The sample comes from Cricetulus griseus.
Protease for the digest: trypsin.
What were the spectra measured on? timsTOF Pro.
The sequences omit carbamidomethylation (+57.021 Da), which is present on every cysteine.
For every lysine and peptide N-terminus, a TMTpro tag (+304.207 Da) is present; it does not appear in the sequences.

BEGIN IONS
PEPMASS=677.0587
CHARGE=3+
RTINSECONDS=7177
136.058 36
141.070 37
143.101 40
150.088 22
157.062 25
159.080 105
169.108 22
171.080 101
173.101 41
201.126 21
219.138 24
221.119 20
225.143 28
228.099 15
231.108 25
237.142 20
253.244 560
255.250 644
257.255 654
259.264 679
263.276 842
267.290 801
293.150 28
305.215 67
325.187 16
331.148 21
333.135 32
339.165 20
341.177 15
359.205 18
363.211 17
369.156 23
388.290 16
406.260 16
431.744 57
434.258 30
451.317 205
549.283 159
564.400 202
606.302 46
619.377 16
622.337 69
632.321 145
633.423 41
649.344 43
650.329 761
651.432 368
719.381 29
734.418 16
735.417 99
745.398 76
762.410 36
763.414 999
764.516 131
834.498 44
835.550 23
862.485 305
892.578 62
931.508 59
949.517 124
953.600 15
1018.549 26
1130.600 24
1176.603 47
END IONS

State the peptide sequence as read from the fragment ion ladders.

Given a precursor m/z of 677.0587 and a charge of 3+, the neutral mass equals 2028.154 Da.

The y series goes from the C-terminus, and its starting value is water plus a proton (19.018):
y1 451.317: +432.299 = K(+304.21)
y2 564.400: +113.083 = L/I
y3 651.432: +87.032 = S
y4 764.516: +113.084 = L/I
y5 835.550: +71.034 = A
y6 892.578: +57.028 = G
Beyond the last y ion, up to the whole peptide (MH+): 1136.58 = an unassigned stretch

With a proton (1.007) as the starting point, the b ladder from the N-terminus reads:
b1 434.258: +433.251 = E with the terminal +304.21
b2 549.283: +115.025 = D
b3 650.329: +101.046 = T
b4 763.414: +113.085 = L/I
b5 862.485: +99.071 = V
b6 949.517: +87.032 = S

The complement of y 892.578 lies 188.07 from b 949.517: maybe G + M, or S + T; order not shown

What the steps support is EDTLVS[188.07 Da]GALSLK; they leave the rest open. I and L are not distinguished.

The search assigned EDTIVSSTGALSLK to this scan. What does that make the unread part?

ST weighs 188.080, for the gap of 188.07.
Total: 2028.160 Da calculated, 2028.154 Da from the precursor.

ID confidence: 99%
Explained peaks: 451.32 [y1 +K] | 564.40 [y2 +L] | 651.43 [y3 +S] | 764.52 [y4 +L] | 835.55 [y5 +A] | 892.58 [y6 +G] | 434.26 [b1 +E] | 549.28 [b2 +D] | 650.33 [b3 +T] | 763.41 [b4 +I] | 862.49 [b5 +V] | 949.52 [b6 +S] | 633.42 [y3-H2O] | 632.32 [b3-H2O] | 745.40 [b4-H2O] | 931.51 [b6-H2O] | 1018.55 [b7-H2O] | 1176.60 [b9-H2O] | 406.26 [a1] | 622.34 [a3] | 735.42 [a4] | 305.22 [whole tag]